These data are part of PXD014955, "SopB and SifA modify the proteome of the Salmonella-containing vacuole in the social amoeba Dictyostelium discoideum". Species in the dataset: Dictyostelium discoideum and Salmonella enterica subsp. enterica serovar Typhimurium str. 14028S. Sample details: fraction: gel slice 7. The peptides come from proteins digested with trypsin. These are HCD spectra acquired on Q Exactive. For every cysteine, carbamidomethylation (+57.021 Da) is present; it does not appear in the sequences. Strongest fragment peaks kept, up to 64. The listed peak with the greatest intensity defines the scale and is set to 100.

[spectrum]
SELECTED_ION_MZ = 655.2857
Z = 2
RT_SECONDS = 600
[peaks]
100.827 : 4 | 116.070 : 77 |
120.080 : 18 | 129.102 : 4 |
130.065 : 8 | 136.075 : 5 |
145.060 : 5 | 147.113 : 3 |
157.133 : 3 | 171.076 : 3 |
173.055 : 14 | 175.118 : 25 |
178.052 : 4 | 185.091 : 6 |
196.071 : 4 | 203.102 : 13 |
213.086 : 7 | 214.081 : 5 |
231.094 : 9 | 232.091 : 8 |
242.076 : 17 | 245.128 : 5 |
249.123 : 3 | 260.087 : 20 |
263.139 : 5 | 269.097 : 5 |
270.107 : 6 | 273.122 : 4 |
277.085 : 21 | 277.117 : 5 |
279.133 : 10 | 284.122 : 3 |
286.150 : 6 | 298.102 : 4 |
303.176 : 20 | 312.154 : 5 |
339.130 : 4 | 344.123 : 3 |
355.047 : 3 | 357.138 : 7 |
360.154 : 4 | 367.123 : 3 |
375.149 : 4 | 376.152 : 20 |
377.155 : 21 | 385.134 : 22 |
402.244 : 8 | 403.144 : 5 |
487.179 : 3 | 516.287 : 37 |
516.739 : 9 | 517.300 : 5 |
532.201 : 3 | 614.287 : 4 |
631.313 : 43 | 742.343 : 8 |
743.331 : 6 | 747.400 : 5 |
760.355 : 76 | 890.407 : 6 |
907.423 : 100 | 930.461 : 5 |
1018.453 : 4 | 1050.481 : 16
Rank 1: DGSE(+14.02)FEDNVQR
Confidence: very likely, 90%
Modifications: methylation on E4
Calculated mass: 1308.5582 Da
Explained intensity: 64%
Cleavages seen: 9 of 10
Protein match: Enoyl-[acyl-carrier-protein] reductase, mitochondrial (mecr, Q54YT4)
Neutral mass: 1308.557 Da
Residues whose order the peaks leave open: D1-G2
Ion assignments: immonium F at 120.08; a2 at 145.06; b2 at 173.06; y1 at 175.12; SE(+14.02)-CO internal at 203.10; SE(+14.02)-H2O internal at 213.09; SE(+14.02) internal at 231.09; a3 at 232.09; b3-H2O at 242.08; FE-CO internal at 249.12; b3 at 260.09; FE internal at 277.12; y2-NH3 at 286.15; y2 at 303.18; a4 at 375.15; b4-H2O at 385.13; y3 at 402.24; b4 at 403.14; y4 at 516.29; y8-H2O^2 at 516.74; b5-H2O at 532.20; y5-NH3 at 614.29; y5 at 631.31; y6-H2O at 742.34; y6-NH3 at 743.33; y6 at 760.36; y7 at 907.42; y8 at 1050.48